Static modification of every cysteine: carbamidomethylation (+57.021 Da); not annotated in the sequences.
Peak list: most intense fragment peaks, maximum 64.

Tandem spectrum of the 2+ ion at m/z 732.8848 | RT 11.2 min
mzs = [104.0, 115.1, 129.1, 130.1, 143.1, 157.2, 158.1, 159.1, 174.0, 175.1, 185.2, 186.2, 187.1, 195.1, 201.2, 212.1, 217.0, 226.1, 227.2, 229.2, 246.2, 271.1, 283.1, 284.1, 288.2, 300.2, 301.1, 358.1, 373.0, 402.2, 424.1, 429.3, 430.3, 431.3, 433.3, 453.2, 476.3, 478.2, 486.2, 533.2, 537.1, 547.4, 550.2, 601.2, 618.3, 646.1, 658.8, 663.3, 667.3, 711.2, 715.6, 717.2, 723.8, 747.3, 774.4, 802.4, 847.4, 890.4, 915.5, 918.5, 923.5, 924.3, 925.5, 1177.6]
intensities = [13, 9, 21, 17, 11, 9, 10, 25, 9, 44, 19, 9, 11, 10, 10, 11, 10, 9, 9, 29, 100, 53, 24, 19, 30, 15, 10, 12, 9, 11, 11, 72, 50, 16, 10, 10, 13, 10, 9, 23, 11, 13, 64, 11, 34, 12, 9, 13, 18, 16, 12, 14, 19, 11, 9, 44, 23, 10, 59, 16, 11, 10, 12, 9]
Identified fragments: y1 at 175.1, y2 at 246.2, y4 at 476.3, y5 at 547.4, y6 at 618.3, y8 at 802.4, y9 at 915.5, y11 at 1177.6, b2 at 288.2, b4 at 550.2, b5 at 663.3, b7 at 847.4, b8 at 918.5, y1-H2O at 157.2, y1-NH3 at 158.1, y2-NH3 at 229.2, b2-NH3 at 271.1, b4-NH3 at 533.2, a8 at 890.4, prec-H2O++ at 723.8
Candidates, best first:
1. MRFDLALAATEAR (firm, 99%)
Theoretical neutral mass: 1463.7555 Da
Matched intensity: 49%
Bond coverage: 8 of 12
Precursor neutral mass: 1463.755 Da

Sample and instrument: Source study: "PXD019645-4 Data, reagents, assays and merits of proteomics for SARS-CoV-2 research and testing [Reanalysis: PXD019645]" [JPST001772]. For digestion, trypsin was used. Instrument = Orbitrap Fusion Lumos. Fragment tolerance: 0.5 m/z.